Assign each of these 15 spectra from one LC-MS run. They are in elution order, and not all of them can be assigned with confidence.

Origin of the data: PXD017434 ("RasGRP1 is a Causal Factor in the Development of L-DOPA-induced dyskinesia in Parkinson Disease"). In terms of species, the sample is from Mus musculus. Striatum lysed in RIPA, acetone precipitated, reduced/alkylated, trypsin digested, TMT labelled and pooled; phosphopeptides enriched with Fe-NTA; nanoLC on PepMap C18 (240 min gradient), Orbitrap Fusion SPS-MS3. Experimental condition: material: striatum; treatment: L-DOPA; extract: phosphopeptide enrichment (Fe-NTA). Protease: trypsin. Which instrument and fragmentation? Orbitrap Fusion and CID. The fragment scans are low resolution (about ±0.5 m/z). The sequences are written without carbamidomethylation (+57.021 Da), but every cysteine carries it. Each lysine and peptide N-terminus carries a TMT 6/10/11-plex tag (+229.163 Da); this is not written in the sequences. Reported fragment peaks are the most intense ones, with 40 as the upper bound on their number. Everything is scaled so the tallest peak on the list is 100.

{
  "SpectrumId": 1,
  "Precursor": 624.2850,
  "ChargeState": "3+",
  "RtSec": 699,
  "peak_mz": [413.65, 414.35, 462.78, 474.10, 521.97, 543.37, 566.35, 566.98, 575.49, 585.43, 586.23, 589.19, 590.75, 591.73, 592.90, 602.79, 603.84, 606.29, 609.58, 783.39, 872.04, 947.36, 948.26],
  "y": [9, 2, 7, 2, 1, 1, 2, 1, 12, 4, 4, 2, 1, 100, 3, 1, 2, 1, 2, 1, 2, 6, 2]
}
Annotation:
462.78	y8²⁺
589.19	y10²⁺
947.36	b7
474.10	b7²⁺
413.65	y8-H3PO4²⁺
591.73	p-H3PO4³⁺
948.26	b7+i
Proposed peptides: {"GAYSSHDPQGS(ph)RGSR": "speculative", "GAYSSHDPQGSRGS(ph)R": "speculative"}
Localization is not certain.

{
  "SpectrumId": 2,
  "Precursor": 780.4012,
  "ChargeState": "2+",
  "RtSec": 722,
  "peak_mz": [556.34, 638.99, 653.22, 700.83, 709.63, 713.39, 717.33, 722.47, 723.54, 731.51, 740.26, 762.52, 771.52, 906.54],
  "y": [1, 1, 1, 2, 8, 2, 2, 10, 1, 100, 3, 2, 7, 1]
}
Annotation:
556.34	b3-H3PO4
713.39	a4
731.51	p-H3PO4²⁺
771.52	p-H2O²⁺
Proposed peptides: {"RTS(ph)SGGGGGTGK": "speculative", "RT(ph)SSGGGGGTGK": "speculative"}
Localization is not certain.

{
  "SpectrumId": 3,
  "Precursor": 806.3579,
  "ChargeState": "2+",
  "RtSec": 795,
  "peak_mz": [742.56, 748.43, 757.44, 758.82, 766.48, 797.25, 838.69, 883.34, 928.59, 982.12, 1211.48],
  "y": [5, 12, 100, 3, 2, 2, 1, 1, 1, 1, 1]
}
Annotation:
1211.48	b15-H3PO4
757.44	p-H3PO4²⁺
Proposed peptides: {"GGAGGGPGGS(ph)GGGSSQR": "speculative", "GGAGGGPGGSGGGSS(ph)QR": "speculative", "GGAGGGPGGSGGGS(ph)SQR": "speculative"}
Localization is not certain.

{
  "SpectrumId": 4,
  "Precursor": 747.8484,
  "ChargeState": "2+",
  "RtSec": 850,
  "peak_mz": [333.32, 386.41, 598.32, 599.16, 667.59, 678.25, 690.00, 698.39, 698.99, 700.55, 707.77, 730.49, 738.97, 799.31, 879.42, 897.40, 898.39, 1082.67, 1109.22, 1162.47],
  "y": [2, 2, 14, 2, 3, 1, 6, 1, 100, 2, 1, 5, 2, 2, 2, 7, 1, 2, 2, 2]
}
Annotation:
333.32	y3
730.49	y7
897.40	y8
598.32	b3
799.31	y8-H3PO4
667.59	b4-H3PO4
698.99	p-H3PO4²⁺
599.16	b3+i
898.39	y8+i
Proposed peptides: {"RPDS(ph)PGQDASR": "good"}
Source protein: APC membrane recruitment protein 2 (Amer2, Q8CCJ4)
Protein positions: 241-251
Order taken from the database: R1-D3, P5-D8, A9-R11

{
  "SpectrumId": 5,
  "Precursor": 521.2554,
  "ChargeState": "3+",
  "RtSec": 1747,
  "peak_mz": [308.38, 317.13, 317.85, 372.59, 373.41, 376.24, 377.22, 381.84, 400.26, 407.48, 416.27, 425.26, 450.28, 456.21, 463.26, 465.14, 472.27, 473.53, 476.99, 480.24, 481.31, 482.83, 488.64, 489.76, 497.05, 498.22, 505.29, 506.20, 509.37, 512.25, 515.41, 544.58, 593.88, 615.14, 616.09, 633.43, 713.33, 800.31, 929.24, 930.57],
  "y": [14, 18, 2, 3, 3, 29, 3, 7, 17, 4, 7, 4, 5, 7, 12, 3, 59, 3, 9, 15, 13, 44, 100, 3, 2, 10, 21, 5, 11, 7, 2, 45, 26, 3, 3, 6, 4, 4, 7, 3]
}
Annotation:
376.24	y1
505.29	y2
633.43	y3
381.84	y4²⁺
425.26	y5²⁺
317.13	b1
713.33	b4
800.31	b5
929.24	b6
465.14	b6²⁺
593.88	b8²⁺
308.38	b4-H3PO4²⁺
456.21	b6-H2O²⁺
480.24	b7-H3PO4²⁺
544.58	b8-H3PO4²⁺
488.64	p-H3PO4³⁺
377.22	y1+i
506.20	y2+i
Proposed peptides: {"SQS(ph)TSEQEK": "tentative", "S(ph)QSTSEQEK": "tentative", "SQST(ph)SEQEK": "speculative"}
Localization is not certain.
Source protein: Breakpoint cluster region protein (Bcr, Q6PAJ1)
Protein positions: 301-309

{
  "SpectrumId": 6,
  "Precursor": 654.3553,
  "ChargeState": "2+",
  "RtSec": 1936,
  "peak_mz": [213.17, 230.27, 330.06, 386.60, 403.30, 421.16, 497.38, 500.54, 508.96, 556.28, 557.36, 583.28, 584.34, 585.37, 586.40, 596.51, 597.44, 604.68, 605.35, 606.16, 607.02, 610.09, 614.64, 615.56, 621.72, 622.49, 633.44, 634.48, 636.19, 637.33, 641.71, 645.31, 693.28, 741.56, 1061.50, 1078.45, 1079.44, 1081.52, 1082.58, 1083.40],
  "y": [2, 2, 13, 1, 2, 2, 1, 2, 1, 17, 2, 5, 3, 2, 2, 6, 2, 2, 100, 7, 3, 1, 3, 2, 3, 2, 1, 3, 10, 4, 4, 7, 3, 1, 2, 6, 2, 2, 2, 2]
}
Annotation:
556.28	b3-H3PO4
636.19	b3-H2O
605.35	p-H3PO4²⁺
645.31	p-H2O²⁺
Proposed peptides: {"RTS(ph)PPVSVR": "tentative", "RT(ph)SPPVSVR": "speculative", "RTSPPVS(ph)VR": "speculative"}
Localization is not certain.
Source protein: Syntaphilin (Snph, Q80U23)
Protein positions: 18-26

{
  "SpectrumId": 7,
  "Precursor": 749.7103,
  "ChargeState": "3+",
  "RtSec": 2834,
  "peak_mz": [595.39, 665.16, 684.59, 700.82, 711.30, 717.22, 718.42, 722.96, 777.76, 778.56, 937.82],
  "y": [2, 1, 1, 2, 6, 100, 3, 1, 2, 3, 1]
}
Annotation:
777.76	b9²⁺
595.39	y5-H3PO4
711.30	b8-H2O²⁺
717.22	p-H3PO4³⁺
Proposed peptides: {"SKEEQELHDIHS(ph)TR": "tentative", "SKEEQELHDIHST(ph)R": "speculative", "S(ph)KEEQELHDIHSTR": "speculative"}
Localization is not certain.
Source protein: Neuronal membrane glycoprotein M6-a (Gpm6a, P35802)
Protein positions: 256-269

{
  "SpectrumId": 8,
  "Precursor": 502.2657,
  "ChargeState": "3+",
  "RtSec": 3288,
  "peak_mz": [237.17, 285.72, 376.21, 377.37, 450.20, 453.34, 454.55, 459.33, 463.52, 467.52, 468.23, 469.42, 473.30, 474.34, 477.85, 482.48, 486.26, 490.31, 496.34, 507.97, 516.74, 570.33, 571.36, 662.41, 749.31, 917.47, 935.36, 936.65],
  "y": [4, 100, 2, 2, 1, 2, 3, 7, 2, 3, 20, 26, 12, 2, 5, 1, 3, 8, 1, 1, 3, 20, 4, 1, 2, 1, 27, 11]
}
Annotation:
376.21	y1
473.30	y2
237.17	y2²⁺
570.33	y3
285.72	y3²⁺
749.31	b5
935.36	b7
459.33	b7-H2O²⁺
468.23	b7²⁺ or b8-H3PO4²⁺
474.34	y2+i
571.36	y3+i
Proposed peptides: {"T(ph)PPGSGEPPK": "good", "TPPGS(ph)GEPPK": "speculative"}
Localization is not certain.
Source protein: Microtubule-associated protein tau (Mapt, P10637)
Protein positions: 473-482
Order taken from the database: T1-S5, G6-E7

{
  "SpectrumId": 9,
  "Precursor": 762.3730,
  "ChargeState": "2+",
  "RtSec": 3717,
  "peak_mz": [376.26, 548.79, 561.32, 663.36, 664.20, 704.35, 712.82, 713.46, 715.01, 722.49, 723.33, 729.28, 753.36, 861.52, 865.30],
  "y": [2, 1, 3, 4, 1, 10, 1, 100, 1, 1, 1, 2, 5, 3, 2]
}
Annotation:
376.26	y1
663.36	y4
865.30	y6
861.52	b5
561.32	b3-H3PO4
713.46	p-H3PO4²⁺
753.36	p-H2O²⁺
664.20	y4+i
Proposed peptides: {"YVS(ph)SDGTEK": "good", "YVSS(ph)DGTEK": "speculative"}
Localization is not certain.
Source protein: Ankyrin-2 (Ank2, Q8C8R3)
Protein positions: 3848-3856
Order taken from the database: Y1-S3, S4-D5, G6-E8

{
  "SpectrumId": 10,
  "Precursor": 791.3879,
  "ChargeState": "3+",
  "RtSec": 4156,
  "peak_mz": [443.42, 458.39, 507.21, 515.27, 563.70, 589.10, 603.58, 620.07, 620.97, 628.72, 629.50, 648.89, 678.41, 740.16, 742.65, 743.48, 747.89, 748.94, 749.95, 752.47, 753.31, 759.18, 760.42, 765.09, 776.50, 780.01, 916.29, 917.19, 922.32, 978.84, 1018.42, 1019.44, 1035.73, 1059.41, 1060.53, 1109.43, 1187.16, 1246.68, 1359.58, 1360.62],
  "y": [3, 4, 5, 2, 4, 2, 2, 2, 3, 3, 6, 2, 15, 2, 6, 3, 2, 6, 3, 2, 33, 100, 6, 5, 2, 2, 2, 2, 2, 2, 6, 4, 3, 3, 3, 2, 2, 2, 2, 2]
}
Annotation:
1018.42	y8
1359.58	y11
507.21	b5²⁺
563.70	b6²⁺
1035.73	b14²⁺
443.42	b3-H3PO4
458.39	b5-H3PO4²⁺
628.72	b8-H3PO4²⁺
922.32	b13-H3PO4²⁺
759.18	p-H3PO4³⁺
1019.44	y8+i
1360.62	y11+i
Proposed peptides: {"GSS(ph)KDLLDNQSQEEQR": "tentative", "GS(ph)SKDLLDNQSQEEQR": "speculative"}
Localization is not certain.
Source protein: Eukaryotic translation initiation factor 4 gamma 3 (Eif4g3, Q80XI3)
Protein positions: 1149-1164

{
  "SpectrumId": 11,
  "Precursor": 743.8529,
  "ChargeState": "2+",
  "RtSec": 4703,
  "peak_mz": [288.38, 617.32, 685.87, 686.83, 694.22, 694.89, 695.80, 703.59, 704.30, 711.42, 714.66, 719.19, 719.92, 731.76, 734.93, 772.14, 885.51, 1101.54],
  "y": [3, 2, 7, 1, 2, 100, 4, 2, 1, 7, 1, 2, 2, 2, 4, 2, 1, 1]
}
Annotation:
288.38	y2
617.32	y5
703.59	b4
885.51	b6-H3PO4
1101.54	b8-H3PO4
694.89	p-H3PO4²⁺
734.93	p-H2O²⁺
Proposed peptides: {"EQSES(ph)LSELR": "tentative", "EQS(ph)ESLSELR": "tentative"}
Localization is not certain.
Source protein: Microtubule cross-linking factor 3 (Mtcl3, Q6NZL0)
Protein positions: 635-644

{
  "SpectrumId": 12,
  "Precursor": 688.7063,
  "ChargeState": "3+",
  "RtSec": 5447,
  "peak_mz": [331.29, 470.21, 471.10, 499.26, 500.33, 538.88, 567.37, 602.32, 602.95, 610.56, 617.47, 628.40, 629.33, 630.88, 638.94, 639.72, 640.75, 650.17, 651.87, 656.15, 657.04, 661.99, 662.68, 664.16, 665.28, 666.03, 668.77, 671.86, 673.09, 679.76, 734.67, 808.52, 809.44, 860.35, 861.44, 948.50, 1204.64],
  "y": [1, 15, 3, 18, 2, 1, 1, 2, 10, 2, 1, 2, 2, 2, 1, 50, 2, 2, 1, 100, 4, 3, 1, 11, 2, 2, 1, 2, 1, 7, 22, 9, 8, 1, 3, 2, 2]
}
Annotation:
499.26	y5
860.35	y8
1204.64	b8
602.95	b8²⁺
734.67	b11-H3PO4²⁺
861.44	b14-H3PO4²⁺
656.15	p-H3PO4³⁺
500.33	y5+i
Proposed peptides: {"KEFGGVGAPPS(ph)PGVAR": "good"}
Source protein: Synaptojanin-1 (Synj1, Q8CHC4)
Protein positions: 1137-1152
Order taken from the database: K1-A8, P9-S11, P12-R16

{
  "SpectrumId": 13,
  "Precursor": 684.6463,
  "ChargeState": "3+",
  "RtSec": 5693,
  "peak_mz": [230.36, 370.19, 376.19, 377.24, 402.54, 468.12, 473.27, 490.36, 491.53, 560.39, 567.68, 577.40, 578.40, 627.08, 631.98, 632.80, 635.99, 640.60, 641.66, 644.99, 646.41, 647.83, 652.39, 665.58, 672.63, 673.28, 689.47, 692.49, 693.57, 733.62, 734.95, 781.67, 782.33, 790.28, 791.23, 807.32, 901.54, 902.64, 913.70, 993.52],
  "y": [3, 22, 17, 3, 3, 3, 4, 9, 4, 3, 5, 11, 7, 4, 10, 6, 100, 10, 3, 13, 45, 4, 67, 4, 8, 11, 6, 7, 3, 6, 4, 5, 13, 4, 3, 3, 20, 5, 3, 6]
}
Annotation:
376.19	y1
490.36	y2
577.40	y3
692.49	y4
473.27	y2-NH3
560.39	y3-NH3
631.98	b9-H3PO4²⁺
689.47	b10-H3PO4²⁺
652.39	p-H3PO4³⁺
377.24	y1+i
491.53	y2+i
693.57	y4+i
Proposed peptides: {"YNLDAS(ph)EEEDSNK": "good"}
Source protein: Zinc finger Ran-binding domain-containing protein 2 (Zranb2, Q9R020)
Protein positions: 183-195
Order taken from the database: Y1-E9

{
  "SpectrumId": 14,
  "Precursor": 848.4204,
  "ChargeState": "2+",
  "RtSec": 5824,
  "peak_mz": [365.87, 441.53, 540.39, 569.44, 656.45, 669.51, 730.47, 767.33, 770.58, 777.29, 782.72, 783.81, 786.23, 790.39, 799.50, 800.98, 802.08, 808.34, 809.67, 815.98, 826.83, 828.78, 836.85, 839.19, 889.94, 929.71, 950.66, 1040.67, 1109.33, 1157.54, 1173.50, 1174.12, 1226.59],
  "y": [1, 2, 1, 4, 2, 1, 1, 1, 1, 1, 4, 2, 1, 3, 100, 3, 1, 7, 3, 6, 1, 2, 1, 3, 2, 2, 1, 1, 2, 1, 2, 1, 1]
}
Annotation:
569.44	y5
656.45	y6
929.71	y8
540.39	b4-H3PO4
669.51	b5-H3PO4
799.50	p-H3PO4²⁺
Proposed peptides: {"AAS(ph)VECISPVTPR": "firm"}
Source protein: SHC-transforming protein 3 (Shc3, Q61120)
Protein positions: 352-364
Order taken from the database: A1-E5, C6-I7, P9-R13

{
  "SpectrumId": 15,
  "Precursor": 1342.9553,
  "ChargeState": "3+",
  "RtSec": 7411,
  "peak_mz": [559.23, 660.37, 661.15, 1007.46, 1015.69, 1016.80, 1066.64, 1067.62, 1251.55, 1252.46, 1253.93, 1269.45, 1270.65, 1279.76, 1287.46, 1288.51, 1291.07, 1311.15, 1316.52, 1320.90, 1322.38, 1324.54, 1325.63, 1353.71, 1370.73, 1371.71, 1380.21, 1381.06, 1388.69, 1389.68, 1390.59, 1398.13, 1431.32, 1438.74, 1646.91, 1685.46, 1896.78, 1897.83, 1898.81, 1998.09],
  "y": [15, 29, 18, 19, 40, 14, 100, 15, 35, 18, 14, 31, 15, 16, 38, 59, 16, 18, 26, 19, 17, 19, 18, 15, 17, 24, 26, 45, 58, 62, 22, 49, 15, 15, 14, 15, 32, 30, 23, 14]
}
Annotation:
559.23	y5
660.37	y6
1287.46	y13
1388.69	y14
1015.69	y21²⁺
1269.45	b11
1896.78	b18
1251.55	b11-H2O
1311.15	b26-H2O²⁺
1322.38	y28-H2O²⁺ or y28-NH3²⁺
1252.46	b11-H2O+i
1270.65	b11+i
1389.68	y14+i
1897.83	b18+i
Proposed peptides: {"SAT(ph)PATDGSATPATDGSVTPATDGSITPATDGSVTPATDR": "speculative", "SATPATDGS(ph)ATPATDGSVTPATDGSITPATDGSVTPATDR": "speculative", "SATPAT(ph)DGSATPATDGSVTPATDGSITPATDGSVTPATDR": "speculative", "S(ph)ATPATDGSATPATDGSVTPATDGSITPATDGSVTPATDR": "speculative"}
Localization is not certain.